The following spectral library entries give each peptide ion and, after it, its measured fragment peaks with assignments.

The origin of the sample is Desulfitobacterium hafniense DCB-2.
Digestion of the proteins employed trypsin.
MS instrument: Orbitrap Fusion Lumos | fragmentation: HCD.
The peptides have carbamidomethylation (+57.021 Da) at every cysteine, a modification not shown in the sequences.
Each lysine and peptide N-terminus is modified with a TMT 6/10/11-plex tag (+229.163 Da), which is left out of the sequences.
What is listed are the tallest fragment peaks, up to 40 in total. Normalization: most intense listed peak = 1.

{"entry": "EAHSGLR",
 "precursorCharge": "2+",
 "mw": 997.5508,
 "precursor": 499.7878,
 "peak_mz": [100.08,100.11,110.07,114.13,116.07,125.11,142.09,143.12,146.08,158.09,173.13,175.12,178.25,185.13,230.17,270.16,284.16,318.67,327.81,328.81,331.22,347.18,347.82,356.19,359.22,398.73,402.26,423.78,430.25,432.26,490.78,539.32,567.31,640.36,654.35,711.37,769.40,840.44,841.44,843.45],
 "RelativeIntensity": [0.22,0.47,0.74,0.15,0.71,0.15,0.20,0.24,0.33,0.31,0.39,0.99,0.94,0.16,0.53,0.34,0.33,0.18,0.36,0.17,0.28,0.47,0.40,0.39,0.46,0.20,0.25,0.44,0.54,0.25,0.15,0.19,0.28,0.64,0.23,0.48,0.18,0.66,1.00,0.64],
 "ion": ["","","immonium H","","","","","","","y1-17","","y1","","","cleaved tag","","","b4-18^2+","","","a1","b5-18^2+","","b5^2+","b1","","a2","","b2","y4","precursor-18^2+","a3","b3","y6","b4","b5","","","",""]}
Certainty: 0.98

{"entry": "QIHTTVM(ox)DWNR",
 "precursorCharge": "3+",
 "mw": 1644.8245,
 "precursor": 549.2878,
 "peak_mz": [110.07,159.09,173.13,175.12,185.09,230.17,272.14,290.70,304.69,330.24,332.21,333.20,346.21,355.22,358.23,373.73,374.72,382.74,383.73,387.73,396.74,423.27,432.27,443.32,458.22,471.32,475.25,516.28,521.95,522.29,580.38,590.27,608.38,673.31,737.31,772.38,836.38,873.43,937.43,974.48],
 "RelativeIntensity": [0.62,0.10,0.07,0.17,0.09,0.10,0.08,0.63,0.39,0.12,0.18,0.09,0.23,0.23,0.80,0.07,0.12,0.20,0.08,0.16,0.28,0.07,0.07,0.23,0.08,1.00,0.60,0.10,0.09,0.20,0.10,0.20,0.26,0.50,0.14,0.33,0.08,0.35,0.07,0.23],
 "ion": ["immonium H","immonium W","","y1","","cleaved tag","y2-17","","b3^2+","a1","","","b4-18^2+","b4^2+","b1","","","","","","b5-18^2+","","","a2","y3-17","b2","y3","","","","a3","y4","b3","y5-64","y5","y6-64","y6","y7-64","y7","y8-64"]}
Certainty: 0.99

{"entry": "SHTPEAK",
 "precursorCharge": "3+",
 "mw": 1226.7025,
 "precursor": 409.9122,
 "peak_mz": [110.07,173.15,175.12,176.16,178.25,188.16,199.11,204.63,213.64,227.10,227.64,230.17,247.20,249.16,255.16,263.15,264.16,269.15,278.16,289.21,299.19,301.21,303.68,315.88,317.20,337.21,367.23,376.28,388.24,426.27,436.25,447.32,454.26,511.29,527.32,537.30,555.31,558.35,576.36,673.41],
 "RelativeIntensity": [0.40,0.08,0.08,0.08,0.10,0.06,0.31,0.08,0.90,0.17,0.24,0.62,0.05,0.07,0.25,0.07,0.06,0.07,0.10,0.18,0.09,0.05,0.26,0.09,0.49,0.07,0.06,0.40,0.07,0.38,0.13,1.00,0.69,0.23,0.10,0.10,0.10,0.21,0.72,0.30],
 "ion": ["immonium H","","","","","","int TP","","","int PE","b2^2+","cleaved tag","","","","","","b3-18^2+","b3^2+","a1","","","","","b1","y4^2+","","y1","","a2","b2-18","y2","b2","","a3","b3-18","b3","y3-18","y3","y4"]}
Certainty: 0.99

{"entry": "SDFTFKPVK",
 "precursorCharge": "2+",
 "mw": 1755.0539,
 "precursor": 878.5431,
 "peak_mz": [178.25,188.16,230.17,313.25,317.20,376.28,432.23,465.34,551.31,572.40,578.85,579.30,592.85,652.36,662.34,662.93,676.91,680.35,753.46,799.43,809.41,827.42,844.45,869.54,929.66,955.52,1026.56,1027.55,1029.56,1076.73,1156.69,1177.78,1184.68,1324.85,1380.80,1526.91,1597.95,1598.95,1600.96,1601.95],
 "RelativeIntensity": [0.14,0.07,1.00,0.08,0.08,0.37,0.50,0.05,0.06,0.80,0.08,0.14,0.12,0.07,0.05,0.16,0.06,0.24,0.10,0.12,0.06,0.17,0.17,0.09,0.16,0.06,0.10,0.14,0.09,0.10,0.23,0.09,0.46,0.14,0.08,0.11,0.21,0.27,0.17,0.18],
 "ion": ["","","cleaved tag","","b1","y1","b2","y4^2+","a3","y3","","b3","b6^2+","a4","b4-18","y7^2+","","b4","int FTFK","a5","b5-18","b5","","precursor-18^2+","y4","","","","","y5","a6","y6","b6","y7","b8","","","","",""]}
Certainty: 0.99